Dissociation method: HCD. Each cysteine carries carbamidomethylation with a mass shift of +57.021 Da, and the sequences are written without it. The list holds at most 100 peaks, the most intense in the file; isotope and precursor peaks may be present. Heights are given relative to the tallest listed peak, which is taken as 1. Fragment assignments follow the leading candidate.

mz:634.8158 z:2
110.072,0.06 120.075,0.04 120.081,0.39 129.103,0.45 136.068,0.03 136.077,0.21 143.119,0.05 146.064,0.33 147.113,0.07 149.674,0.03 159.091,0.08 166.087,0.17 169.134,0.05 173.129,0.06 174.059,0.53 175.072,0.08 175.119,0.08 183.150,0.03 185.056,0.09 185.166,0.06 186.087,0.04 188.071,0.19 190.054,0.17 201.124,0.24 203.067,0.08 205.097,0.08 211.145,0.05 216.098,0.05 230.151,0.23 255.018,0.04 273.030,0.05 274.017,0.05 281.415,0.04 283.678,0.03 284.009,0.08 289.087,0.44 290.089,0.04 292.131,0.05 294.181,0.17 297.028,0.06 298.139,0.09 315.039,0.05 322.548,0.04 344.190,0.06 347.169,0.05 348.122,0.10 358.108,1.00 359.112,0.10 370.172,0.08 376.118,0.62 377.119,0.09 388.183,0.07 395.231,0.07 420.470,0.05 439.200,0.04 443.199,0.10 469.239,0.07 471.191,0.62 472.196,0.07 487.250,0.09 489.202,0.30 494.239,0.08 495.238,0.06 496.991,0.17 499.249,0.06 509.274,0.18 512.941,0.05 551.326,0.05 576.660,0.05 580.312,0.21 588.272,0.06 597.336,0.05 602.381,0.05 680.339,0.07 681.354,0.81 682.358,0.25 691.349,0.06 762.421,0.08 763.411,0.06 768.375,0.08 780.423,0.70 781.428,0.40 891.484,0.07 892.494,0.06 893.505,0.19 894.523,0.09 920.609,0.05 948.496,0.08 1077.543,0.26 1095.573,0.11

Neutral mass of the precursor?
(m/z − 1.00728) × 2 = 1267.617 Da.

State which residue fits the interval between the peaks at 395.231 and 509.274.
The step is 114.043; asparagine (N) has residue mass 114.043 and matches it.

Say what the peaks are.
| m/z | ion |
|---|---|
| 358.108 | b3-H2O |
| 681.354 | y6 |
| 780.423 | y7 |
| 471.191 | b4-H2O |
| 376.118 | b3 |
| 174.059 | b1 |
| 289.087 | b2 |
| 781.428 | y7 isotope |
| 120.081 | imm F |
| 146.064 | a1 |
| 489.202 | b4 |
| 1077.543 | y10-H2O |
| 682.358 | y6 isotope |
| 201.124 | SL internal |
| 230.151 | TK internal |
| 580.312 | y5 |
| 893.505 | y8 |
| 509.274 | y4 |
| 294.181 | y2 |
| 166.087 | y1 |
| 1095.573 | y10 |
| 359.112 | b3-H2O isotope |
| 348.122 | a3 |
| 185.056 | DS-H2O internal |
| 377.119 | b3 isotope |
| 762.421 | y7-H2O |
| 203.067 | DS internal |
| 175.072 | DS-CO internal |
| 388.183 | TANT internal |
| 395.231 | y3 |
| 472.196 | b4-H2O isotope |
| 173.129 | SL-CO internal |
| 763.411 | y7-NH3 |
| 588.272 | b5 |
| 216.098 | NT internal |
| 290.089 | b2 isotope |
| 186.087 | AN internal |

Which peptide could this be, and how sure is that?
{"[Acetyl]-MDSLVTANTKF": 0.99}

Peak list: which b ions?
b1, b2, b3, b4 and b5.

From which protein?
Serpin B12 (SERPINB12, Q96P63), residues 1 to 11.

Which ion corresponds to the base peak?
The peak at m/z 358.108 is b3-H2O: the first 3 residues (MDS), charge 1+ after loss of water.